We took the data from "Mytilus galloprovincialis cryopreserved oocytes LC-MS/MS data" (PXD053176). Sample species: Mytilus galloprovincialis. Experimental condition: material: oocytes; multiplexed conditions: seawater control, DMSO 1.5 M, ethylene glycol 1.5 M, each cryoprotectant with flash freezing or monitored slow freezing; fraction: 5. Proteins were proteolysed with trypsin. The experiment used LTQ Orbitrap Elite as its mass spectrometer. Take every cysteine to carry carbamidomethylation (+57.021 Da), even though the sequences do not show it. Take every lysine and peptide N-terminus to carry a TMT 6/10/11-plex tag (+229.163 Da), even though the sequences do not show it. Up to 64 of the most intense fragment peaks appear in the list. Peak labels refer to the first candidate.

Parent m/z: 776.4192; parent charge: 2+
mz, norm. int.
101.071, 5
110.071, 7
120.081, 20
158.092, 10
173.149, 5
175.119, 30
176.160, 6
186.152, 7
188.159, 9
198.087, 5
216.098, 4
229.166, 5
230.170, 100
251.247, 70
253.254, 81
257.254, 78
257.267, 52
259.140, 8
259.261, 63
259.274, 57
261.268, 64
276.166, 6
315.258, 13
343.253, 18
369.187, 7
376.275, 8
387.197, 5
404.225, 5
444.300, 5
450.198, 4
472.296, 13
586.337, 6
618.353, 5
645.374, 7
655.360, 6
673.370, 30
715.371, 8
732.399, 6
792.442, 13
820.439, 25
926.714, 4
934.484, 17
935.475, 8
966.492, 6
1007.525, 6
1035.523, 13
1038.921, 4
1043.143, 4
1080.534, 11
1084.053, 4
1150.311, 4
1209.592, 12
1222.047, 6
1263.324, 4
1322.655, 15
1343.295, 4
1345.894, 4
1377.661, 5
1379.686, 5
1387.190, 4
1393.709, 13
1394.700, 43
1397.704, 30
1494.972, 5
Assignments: 101.071 imm(Q) | 120.081 imm(F) | 158.092 y1-NH3 | 175.119 y1 | 230.170 whole tag | 259.140 y2-NH3 | 276.166 y2 | 315.258 a1 | 343.253 b1 | 387.197 y3-NH3 | 404.225 y3 | 444.300 a2 | 450.198 int(SFNT) | 472.296 b2 | 586.337 b3 | 618.353 y5 | 645.374 a4 | 655.360 b4-H2O | 673.370 b4 | 715.371 y6-NH3 | 732.399 y6 | 792.442 a5 | 820.439 b5 | 934.484 b6 | 966.492 y8 | 1035.523 b7 | 1080.534 y9 | 1209.592 y10
Top candidate: LENSFNTLQTR
Reliability: very high
Mods: only the fixed ones
Intensity explained: 37%
Bonds covered: 10 of 10
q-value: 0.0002
From protein: Actinin alpha (MGAL_10B074205, A0A8B6H3U1)
Protein positions: 144-154
Organism: Mytilus galloprovincialis